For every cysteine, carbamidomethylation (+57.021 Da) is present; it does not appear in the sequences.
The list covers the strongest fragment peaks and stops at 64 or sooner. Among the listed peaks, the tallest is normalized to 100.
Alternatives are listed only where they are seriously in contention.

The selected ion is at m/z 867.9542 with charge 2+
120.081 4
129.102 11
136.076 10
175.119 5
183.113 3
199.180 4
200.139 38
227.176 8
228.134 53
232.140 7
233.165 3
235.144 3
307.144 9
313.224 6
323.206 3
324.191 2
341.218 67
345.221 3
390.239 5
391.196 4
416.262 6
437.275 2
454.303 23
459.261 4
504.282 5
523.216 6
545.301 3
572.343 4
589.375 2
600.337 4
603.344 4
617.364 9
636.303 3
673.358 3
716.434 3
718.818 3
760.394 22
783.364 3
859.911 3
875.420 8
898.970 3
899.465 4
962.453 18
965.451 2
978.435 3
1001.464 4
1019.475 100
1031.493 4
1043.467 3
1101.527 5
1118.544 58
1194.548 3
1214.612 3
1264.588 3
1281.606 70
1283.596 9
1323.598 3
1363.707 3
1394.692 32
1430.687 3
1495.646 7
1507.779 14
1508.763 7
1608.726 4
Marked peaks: 136.076 imm(Y); 175.119 y1; 199.180 int IL-CO; 200.139 a2; 227.176 int IL; 228.134 b2; 232.140 y2; 313.224 a3; 323.206 b3-H2O; 324.191 b3-NH3; 341.218 b3; 345.221 y3; 390.239 int LLY; 416.262 y4; 437.275 b4-NH3; 454.303 b4; 545.301 y5; 600.337 b5-NH3; 617.364 b5; 673.358 y6; 716.434 b6; 760.394 y7; 875.420 y8; 962.453 y9; 1001.464 y10-H2O; 1019.475 y10; 1118.544 y11; 1264.588 y12-NH3; 1281.606 y12; 1394.692 y13; 1507.779 y14
Top candidate: NILLYVGSDSQEALGR
Probability: 99%
Alternative assignments: none close
Modified residues: none
Calculated mass: 1733.8948 Da
Mass error: -0.6 ppm
Taxon: Homo sapiens
Observed mass: 1733.894 Da
Probably co-isolated: KIGDEYFTFITDCK (2+, m/z 868.91): 307.144 y2; 523.216 y4; 636.303 y5; 1031.493 y8; 1101.527 b9; 1194.548 y9; 1214.612 b10; 1323.598 y10; 1430.687 b12; 1495.646 y12; 1608.726 y13

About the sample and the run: The sample derives from Homo sapiens. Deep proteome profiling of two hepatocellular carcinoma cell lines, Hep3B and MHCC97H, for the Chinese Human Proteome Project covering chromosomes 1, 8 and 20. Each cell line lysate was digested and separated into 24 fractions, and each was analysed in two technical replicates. The sample: run type: fraction series; strain: Hep3B; material: cells; health: hepatocellular carcinoma; method: Q Exactive, data-dependent LC-MS/MS; fraction: fraction 9. Fragmentation = HCD.